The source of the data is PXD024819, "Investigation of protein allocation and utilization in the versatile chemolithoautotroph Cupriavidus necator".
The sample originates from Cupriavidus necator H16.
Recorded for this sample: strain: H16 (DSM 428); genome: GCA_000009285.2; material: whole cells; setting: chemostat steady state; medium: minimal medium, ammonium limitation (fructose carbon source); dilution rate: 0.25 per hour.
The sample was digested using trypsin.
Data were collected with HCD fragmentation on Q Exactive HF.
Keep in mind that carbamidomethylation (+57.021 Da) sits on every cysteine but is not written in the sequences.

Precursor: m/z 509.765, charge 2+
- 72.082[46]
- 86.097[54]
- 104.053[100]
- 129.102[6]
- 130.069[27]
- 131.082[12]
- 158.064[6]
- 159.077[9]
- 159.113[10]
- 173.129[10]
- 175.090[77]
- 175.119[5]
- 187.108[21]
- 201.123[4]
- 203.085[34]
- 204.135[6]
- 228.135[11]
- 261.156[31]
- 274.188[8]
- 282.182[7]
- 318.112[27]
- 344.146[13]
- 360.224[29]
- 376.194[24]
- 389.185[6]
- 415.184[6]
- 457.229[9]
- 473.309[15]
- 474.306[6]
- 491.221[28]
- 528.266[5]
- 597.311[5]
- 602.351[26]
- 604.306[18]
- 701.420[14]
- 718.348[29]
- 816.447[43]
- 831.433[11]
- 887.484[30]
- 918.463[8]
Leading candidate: MADVEIVGGK, probability 0.99
Theoretical neutral mass: 1017.5165 Da
Intensity explained: 70%
Protein: Phosphoenolpyruvate synthase (ppsA, Q0KA33)
Organism: Cupriavidus necator
Precursor neutral mass: 1017.515 Da
Order not shown by the fragments: G9-K10
Assignments: 72.082 (imm V); 86.097 (imm L/I); 104.053 (imm M); 129.102 (y1-H2O); 175.090 (a2); 187.108 (y2-NH3); 203.085 (b2); 204.135 (y2); 261.156 (y3); 318.112 (b3); 344.146 (internal-DVE); 360.224 (y4); 415.184 (internal-ADVE); 457.229 (internal-DVEI); 473.309 (y5); 602.351 (y6); 701.420 (y7); 816.447 (y8); 887.484 (y9)